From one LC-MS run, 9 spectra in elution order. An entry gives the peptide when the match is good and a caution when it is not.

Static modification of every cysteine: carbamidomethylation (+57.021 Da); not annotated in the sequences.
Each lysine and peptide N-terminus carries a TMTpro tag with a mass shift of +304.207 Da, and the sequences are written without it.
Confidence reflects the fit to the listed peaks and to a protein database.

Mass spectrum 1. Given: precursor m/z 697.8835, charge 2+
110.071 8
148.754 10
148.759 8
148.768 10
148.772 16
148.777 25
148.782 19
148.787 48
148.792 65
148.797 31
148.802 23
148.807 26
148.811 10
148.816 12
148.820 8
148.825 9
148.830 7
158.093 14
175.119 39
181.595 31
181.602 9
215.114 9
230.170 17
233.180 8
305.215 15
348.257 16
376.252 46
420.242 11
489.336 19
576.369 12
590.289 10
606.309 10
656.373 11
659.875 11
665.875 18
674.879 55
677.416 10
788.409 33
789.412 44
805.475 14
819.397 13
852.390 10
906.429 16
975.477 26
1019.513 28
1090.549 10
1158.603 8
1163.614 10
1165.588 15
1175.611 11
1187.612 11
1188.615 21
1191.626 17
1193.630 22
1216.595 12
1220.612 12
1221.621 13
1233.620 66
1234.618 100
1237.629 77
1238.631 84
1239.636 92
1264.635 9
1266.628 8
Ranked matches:
- ALSTQGSS(fo)VGR: tentative
- ALSTQGS(fo)SVGR: tentative
Fragment assignments, assuming the first: y1-NH3 158.093 | y1 175.119 | y2-NH3 215.114 | tag ion 305.215 | a1 348.257 | b1 376.252 | b2 489.336 | b3 576.369 | y6 590.289 | b4 677.416 | b5 805.475 | y8 819.397 | y9 906.429 | y10 1019.513 | b9 1163.614

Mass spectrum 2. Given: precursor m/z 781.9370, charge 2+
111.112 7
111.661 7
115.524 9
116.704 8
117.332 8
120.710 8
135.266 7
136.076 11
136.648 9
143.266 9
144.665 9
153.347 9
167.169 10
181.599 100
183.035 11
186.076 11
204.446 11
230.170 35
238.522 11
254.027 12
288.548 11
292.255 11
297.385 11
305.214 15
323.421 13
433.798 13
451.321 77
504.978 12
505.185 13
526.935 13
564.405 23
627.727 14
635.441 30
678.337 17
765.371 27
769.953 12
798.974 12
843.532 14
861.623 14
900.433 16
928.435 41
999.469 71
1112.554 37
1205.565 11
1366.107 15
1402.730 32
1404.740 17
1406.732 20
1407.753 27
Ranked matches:
- GS(fo)SNSYAIK: tentative
- GSS(fo)NSYAIK: tentative
Fragment assignments, assuming the first: Y immonium 136.076 | tag ion 305.214 | y1 451.321 | y2 564.405 | y3 635.441 | b4 678.337 | b5 765.371 | a6 900.433 | b6 928.435 | b7 999.469 | b8 1112.554

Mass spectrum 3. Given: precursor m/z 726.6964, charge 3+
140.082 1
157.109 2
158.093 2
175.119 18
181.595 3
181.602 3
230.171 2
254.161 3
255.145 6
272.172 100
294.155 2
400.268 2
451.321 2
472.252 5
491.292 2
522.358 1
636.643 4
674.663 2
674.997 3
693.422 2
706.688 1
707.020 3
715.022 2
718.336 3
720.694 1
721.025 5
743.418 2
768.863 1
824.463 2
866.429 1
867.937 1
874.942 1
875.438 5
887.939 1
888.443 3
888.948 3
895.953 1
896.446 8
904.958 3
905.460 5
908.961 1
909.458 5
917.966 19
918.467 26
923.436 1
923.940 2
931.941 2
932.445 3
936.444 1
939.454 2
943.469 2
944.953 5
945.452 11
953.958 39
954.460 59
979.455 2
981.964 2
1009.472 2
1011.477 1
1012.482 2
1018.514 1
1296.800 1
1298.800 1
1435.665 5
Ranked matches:
- FSTVAGESGSADTVRDPR with a sodium ion in place of a proton (+21.982 Da); the site is not settled: tentative
Fragment assignments: y1-H2O 157.109 | y1-NH3 158.093 | y1 175.119 | y2-H2O 254.161 | y2-NH3 255.145 | y2 272.172 | TVRD internal 472.252 | prec-H2O³⁺ 720.694 | prec-NH3³⁺ 721.025 | y6 743.418 | b15-NH3²⁺ 887.939 | b15-NH3²⁺ isotope 888.443 | b15-NH3²⁺ 2nd isotope 888.948 | b15²⁺ 896.446 | b16-H2O²⁺ 944.953 | b16-NH3²⁺ 945.452 | b16²⁺ 953.958 | b16²⁺ isotope 954.460 | b12 1435.665

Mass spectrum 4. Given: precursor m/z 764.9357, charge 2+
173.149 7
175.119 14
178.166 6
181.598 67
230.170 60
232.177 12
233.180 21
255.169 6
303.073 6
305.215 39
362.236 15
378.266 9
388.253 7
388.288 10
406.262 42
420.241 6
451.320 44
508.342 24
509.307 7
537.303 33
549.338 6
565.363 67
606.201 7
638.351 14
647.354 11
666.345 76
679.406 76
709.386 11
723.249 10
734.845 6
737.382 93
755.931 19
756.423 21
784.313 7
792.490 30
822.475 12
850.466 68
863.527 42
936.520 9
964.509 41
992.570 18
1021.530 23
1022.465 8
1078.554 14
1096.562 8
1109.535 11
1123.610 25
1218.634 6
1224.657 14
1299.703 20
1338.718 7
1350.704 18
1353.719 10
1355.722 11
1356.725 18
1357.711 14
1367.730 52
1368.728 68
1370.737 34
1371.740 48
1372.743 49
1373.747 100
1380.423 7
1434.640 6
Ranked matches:
- TMEALNGGK: firm
Fragment assignments: tag ion 305.215 | a1 378.266 | b1 406.262 | y1 451.320 | y2 508.342 | a2 509.307 | b2 537.303 | y3 565.363 | a3 638.351 | b3 666.345 | y4 679.406 | a4 709.386 | b4 737.382 | prec-H2O²⁺ 755.931 | prec-NH3²⁺ 756.423 | y5 792.490 | a5 822.475 | b5 850.466 | y6 863.527 | a6 936.520 | b6 964.509 | y7 992.570 | b7 1021.530 | b8 1078.554 | y8 1123.610

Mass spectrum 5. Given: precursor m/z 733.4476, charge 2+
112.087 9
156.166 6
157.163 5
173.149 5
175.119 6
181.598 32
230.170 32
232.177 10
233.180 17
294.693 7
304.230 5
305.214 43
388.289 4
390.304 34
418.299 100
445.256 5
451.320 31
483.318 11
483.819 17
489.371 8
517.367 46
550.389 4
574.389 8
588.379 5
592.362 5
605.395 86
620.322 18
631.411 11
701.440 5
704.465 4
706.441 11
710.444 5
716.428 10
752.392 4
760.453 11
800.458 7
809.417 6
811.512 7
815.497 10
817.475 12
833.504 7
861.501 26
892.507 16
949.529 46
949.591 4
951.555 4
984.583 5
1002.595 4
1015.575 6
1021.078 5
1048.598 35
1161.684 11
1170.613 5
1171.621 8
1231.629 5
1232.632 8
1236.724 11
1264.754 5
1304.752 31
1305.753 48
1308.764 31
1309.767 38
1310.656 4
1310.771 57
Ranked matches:
- LVGGT(fo)TPGK: good
Fragment assignments: tag ion 305.214 | a1 390.304 | b1 418.299 | y1 451.320 | a2 489.371 | b2 517.367 | b3 574.389 | y3 605.395 | b4 631.411 | y4 706.441 | b5 760.453 | y5-H2O 817.475 | a6 833.504 | b6 861.501 | y6 892.507 | y7 949.529 | b8 1015.575 | y8 1048.598

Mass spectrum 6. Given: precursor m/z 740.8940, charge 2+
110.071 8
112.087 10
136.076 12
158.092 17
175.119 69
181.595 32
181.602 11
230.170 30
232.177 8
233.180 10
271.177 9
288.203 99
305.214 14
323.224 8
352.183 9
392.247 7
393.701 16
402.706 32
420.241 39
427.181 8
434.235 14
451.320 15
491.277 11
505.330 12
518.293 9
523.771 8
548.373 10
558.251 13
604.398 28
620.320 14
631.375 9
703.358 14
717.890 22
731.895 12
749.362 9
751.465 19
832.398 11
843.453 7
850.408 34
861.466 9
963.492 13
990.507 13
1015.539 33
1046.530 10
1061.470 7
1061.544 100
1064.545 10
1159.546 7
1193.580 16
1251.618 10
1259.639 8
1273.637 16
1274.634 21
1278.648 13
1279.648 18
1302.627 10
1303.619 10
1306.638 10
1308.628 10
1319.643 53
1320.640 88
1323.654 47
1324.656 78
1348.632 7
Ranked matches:
- DAET(fo)TLTELR: tentative
- DAETT(fo)LTELR: speculative
Fragment assignments, assuming the first: R-NH3 immonium 112.087 | y1-NH3 158.092 | y1 175.119 | y2-NH3 271.177 | y2 288.203 | tag ion 305.214 | a1 392.247 | b1 420.241 | b2 491.277 | y4 518.293 | b3 620.320 | y5 631.375 | prec-H2O²⁺ 731.895 | b4 749.362 | b5-H2O 832.398 | y7-H2O 843.453 | b5 850.408 | y7 861.466 | b6 963.492 | y8 990.507 | b7-H2O 1046.530 | y9 1061.544 | b7 1064.545 | b8 1193.580

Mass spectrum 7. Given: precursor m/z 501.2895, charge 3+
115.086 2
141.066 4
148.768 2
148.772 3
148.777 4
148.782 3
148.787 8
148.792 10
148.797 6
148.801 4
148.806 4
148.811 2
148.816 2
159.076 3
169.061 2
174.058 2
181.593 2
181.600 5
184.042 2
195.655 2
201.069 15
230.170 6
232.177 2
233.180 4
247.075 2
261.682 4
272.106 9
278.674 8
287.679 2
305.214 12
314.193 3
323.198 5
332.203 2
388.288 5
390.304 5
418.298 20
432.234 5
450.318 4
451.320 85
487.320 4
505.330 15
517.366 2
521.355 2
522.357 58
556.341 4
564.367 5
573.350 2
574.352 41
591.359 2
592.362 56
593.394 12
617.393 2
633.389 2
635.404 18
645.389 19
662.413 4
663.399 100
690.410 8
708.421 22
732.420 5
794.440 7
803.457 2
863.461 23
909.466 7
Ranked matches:
- LSSAMS(fo)AAK: good
Fragment assignments: SA-H2O internal 141.066 | SA internal 159.076 | MS(fo) internal 247.075 | y2²⁺ 261.682 | tag ion 305.214 | a1 390.304 | b1 418.298 | y1 451.320 | b2-H2O 487.320 | b2 505.330 | y2 522.357 | a3 564.367 | b3-H2O 574.352 | b3 592.362 | y3 593.394 | a4 635.404 | b4-H2O 645.389 | b4 663.399 | y4-H2O 690.410 | y4 708.421 | b5 794.440 | b6 909.466

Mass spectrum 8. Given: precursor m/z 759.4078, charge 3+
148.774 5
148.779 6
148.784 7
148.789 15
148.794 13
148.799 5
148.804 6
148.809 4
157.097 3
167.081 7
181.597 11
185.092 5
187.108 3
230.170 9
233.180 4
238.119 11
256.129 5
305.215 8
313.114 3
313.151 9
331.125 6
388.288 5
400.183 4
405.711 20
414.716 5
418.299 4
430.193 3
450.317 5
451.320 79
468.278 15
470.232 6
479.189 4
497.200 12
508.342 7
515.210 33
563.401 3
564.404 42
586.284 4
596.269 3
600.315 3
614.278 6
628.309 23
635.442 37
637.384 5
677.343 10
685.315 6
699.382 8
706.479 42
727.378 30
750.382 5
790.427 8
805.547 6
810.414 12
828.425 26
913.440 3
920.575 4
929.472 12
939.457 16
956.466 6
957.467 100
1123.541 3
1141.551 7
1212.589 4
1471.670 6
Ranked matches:
- YCVTEPSAGSDVAAIK: firm
Fragment assignments: PS-CO internal 157.097 | PS-H2O internal 167.081 | PS internal 185.092 | PSA-H2O internal 238.119 | PSA internal 256.129 | tag ion 305.215 | PSAG internal 313.151 | AGSD internal 331.125 | PSAGS internal 400.183 | y1 451.320 | b1 468.278 | PSAGSD internal 515.210 | y2 564.404 | a2 600.315 | b2 628.309 | y3 635.442 | a3 699.382 | y4 706.479 | b3 727.378 | y5 805.547 | b4-H2O 810.414 | b4 828.425 | y6 920.575 | a5 929.472 | b5-H2O 939.457 | b5 957.467 | b7-H2O 1123.541 | b7 1141.551 | b8 1212.589 | b11 1471.670

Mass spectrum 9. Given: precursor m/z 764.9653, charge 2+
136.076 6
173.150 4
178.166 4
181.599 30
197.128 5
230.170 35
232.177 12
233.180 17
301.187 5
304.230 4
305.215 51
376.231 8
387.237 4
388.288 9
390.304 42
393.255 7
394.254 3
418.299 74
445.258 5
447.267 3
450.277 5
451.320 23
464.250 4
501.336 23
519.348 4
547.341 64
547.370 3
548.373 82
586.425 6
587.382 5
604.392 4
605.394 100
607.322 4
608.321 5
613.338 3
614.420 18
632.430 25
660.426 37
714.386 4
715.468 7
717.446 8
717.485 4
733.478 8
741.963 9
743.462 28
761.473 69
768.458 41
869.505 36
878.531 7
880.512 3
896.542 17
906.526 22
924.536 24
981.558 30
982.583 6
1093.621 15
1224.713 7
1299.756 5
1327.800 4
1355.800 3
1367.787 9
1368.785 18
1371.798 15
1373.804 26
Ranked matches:
- LT(fo)ITYGPK: good
Fragment assignments: Y immonium 136.076 | tag ion 305.215 | a1 390.304 | b1 418.299 | y1 451.320 | a2 519.348 | b2 547.341 | y2 548.373 | y3-H2O 587.382 | y3 605.394 | a3 632.430 | b3 660.426 | a4 733.478 | b4-H2O 743.462 | b4 761.473 | y4 768.458 | y5 869.505 | a5 896.542 | b5-H2O 906.526 | b5 924.536 | b6 981.558 | y6 982.583 | y7-H2O 1093.621

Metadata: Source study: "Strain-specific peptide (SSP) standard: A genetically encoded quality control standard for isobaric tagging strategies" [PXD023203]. Origin (species): Mus musculus. Sample details: material: liver; mixed channels: liver from 8 mouse strains (129S1/SvImJ, A/J, C57BL/6J, CAST/EiJ, NOD/ShiLtJ, NZO/HlLtJ, PWK/PhJ, WSB/EiJ). Digestion: trypsin. Fragmentation: HCD; instrument: Orbitrap Eclipse.